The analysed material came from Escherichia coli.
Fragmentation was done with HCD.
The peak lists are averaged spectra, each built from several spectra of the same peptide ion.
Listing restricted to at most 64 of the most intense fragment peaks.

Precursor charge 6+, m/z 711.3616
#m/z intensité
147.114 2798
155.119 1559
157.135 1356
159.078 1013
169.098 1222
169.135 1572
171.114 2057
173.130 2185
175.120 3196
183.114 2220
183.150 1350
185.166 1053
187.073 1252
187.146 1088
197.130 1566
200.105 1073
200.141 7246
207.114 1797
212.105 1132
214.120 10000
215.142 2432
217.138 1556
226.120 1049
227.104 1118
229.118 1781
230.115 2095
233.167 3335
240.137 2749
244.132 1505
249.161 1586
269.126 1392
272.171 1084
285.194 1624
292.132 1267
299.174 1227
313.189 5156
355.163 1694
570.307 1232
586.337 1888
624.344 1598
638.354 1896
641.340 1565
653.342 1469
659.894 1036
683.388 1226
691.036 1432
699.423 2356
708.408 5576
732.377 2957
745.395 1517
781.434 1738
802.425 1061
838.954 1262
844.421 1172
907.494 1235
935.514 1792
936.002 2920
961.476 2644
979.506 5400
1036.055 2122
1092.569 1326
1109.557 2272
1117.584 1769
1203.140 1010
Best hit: NLAQQKPNDPEQVYAYGLYLSGHDQDRAALAHINSLPR - 90%
Formula: C187H288N56O59
Intensity explained: 40%
Assignments: {"175.120": "y1", "200.141": "a2", "272.171": "y2", "292.132": "internal AYG", "299.174": "b3", "313.189": "internal LAQ", "355.163": "internal PEQ", "586.337": "y5", "653.342": "y18 3+", "659.894": "y12 2+", "683.388": "b6", "691.036": "y19 3+", "699.423": "y6", "708.408": "y13-H2O 2+", "745.395": "y20 3+", "781.434": "y14 2+", "838.954": "y15 2+", "936.002": "y17 2+", "979.506": "y18 2+", "1036.055": "y19 2+", "1117.584": "y20 2+"}